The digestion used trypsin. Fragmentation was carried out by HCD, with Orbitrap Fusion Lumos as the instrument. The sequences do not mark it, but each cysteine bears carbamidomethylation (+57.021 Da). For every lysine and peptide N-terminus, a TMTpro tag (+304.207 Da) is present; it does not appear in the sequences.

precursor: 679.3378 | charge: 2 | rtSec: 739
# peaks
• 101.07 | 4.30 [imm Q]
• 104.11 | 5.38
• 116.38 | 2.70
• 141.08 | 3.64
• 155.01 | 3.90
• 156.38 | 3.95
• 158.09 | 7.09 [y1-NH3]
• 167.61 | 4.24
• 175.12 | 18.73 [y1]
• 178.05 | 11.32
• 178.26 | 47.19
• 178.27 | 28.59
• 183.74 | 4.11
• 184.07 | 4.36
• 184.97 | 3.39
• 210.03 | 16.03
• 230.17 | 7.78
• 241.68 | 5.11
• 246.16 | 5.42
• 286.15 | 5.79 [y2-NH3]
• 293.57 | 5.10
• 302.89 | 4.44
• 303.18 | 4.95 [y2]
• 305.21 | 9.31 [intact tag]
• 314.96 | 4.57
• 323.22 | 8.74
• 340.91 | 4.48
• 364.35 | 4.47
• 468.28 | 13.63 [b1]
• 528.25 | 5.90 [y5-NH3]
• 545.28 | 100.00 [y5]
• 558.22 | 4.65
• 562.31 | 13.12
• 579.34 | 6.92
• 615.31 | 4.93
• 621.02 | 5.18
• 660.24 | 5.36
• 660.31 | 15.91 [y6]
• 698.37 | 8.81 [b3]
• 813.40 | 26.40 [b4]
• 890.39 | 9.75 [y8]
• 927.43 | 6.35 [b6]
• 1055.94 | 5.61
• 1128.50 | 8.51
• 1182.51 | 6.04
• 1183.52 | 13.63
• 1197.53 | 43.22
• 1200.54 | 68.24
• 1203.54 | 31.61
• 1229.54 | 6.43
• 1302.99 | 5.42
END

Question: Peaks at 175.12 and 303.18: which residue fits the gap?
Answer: The observed gap, 128.06, agrees with the residue mass of glutamine (Q), 128.06.

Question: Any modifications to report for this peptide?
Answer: No, there is none to report.

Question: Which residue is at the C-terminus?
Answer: R = arginine.

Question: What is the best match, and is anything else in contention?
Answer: YTEDGGQQR
Match confidence: 0.99

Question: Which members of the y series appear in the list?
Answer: y1, y2, y5, y6 and y8.

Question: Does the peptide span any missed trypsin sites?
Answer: Zero.